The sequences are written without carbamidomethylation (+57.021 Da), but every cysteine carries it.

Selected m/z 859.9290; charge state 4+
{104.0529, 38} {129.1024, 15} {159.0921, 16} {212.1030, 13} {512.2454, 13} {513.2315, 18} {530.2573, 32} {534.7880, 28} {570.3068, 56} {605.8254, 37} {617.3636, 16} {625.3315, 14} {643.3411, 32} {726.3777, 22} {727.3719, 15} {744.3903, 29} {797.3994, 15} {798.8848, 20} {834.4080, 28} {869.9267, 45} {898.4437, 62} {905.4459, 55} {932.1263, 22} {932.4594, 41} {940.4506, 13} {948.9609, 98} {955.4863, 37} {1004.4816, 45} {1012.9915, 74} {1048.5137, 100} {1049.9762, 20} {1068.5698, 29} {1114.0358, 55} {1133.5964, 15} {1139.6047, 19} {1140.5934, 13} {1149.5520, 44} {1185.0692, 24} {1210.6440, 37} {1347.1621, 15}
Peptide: ATGSNVITPGGLAAMAQSAAAYNADCKLDQDKVK
Certainty: 90%
Modifications: only the fixed ones | Molecular formula: C144H238N42O51S2 | Error: +3.1 ppm | Backbone bonds with an ion: 16 of 33 | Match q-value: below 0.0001 | Precursor neutral mass: 3435.687 Da
Peak identities: 1048.5137 y19^2 | 948.9609 y17^2 | 1012.9915 y18^2 | 898.4437 y26^3 | 905.4459 y16^2 | 1114.0358 y20^2 | 1004.4816 y18-17^2 | 869.9267 y15^2 | 1149.5520 y21^2 | 932.4594 y27^3+i | 104.0529 imm. M | 1210.6440 b14 | 955.4863 b11 | 530.2573 b6 | 643.3411 b7 | 744.3903 b8 | 1068.5698 b12 | 834.4080 y14^2 | 1185.0692 y22^2 | 726.3777 b8-18 | 932.1263 y27^3 | 798.8848 y13^2 | 1139.6047 b13 | 513.2315 b6-17 | 617.3636 y5 | 129.1024 y1-18 | 1347.1621 y26^2 | 1133.5964 y9 | 625.3315 b7-18 | 212.1030 b3-18 | 512.2454 b6-18 | 940.4506 y17-17^2

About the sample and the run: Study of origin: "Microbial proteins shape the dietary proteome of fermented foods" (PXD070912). Metaproteomic survey of 17 fermented foods, each analysed in triplicate, to measure how much microbial protein contributes to the food proteome. This subset holds three tempeh runs. Enzymatic digestion was performed using trypsin. These are HCD spectra acquired on Orbitrap Exploris 480.